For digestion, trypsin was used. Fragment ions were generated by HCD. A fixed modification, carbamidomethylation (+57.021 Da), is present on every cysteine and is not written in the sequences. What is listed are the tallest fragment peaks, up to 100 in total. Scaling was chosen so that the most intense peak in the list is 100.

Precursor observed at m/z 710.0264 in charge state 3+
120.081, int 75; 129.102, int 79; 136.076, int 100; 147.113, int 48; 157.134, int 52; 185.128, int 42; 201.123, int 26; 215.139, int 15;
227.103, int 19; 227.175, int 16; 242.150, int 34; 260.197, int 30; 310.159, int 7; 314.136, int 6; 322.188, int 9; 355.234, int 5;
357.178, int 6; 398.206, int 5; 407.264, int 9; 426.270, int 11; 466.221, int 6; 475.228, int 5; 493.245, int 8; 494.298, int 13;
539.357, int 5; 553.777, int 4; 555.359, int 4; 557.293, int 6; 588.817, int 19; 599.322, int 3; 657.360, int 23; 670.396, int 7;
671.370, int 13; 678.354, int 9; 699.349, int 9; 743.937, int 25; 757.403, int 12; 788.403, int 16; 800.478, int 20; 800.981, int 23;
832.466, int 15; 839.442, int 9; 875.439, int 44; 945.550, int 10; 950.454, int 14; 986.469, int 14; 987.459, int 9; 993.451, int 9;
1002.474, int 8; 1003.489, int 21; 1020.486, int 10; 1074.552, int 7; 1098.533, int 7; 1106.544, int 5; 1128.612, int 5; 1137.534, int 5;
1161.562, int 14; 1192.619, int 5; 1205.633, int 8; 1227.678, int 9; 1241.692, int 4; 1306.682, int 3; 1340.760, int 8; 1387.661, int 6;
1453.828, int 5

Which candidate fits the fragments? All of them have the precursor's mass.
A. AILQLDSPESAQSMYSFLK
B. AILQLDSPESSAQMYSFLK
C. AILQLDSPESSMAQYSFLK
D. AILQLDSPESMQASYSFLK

Result: A, AILQLDSPESAQSMYSFLK.

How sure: high
Peaks accounted for: 136.08 imm Y, 129.10 y1-H2O, 120.08 imm F, 157.13 a2, 147.11 y1, 875.44 y7, 185.13 b2, 242.15 internal LQ, 260.20 y2, 657.36 y5, 1003.49 y8, 227.10 internal PE, 788.40 y6, 227.18 internal IL, 986.47 y8-NH3, 1161.56 y10, 494.30 y4, 426.27 b4, 407.26 y3, 493.25 y8-H2O(2+), 357.18 internal QLD, 314.14 internal SPE, 1387.66 y12, 539.36 b5, 355.23 internal ILQ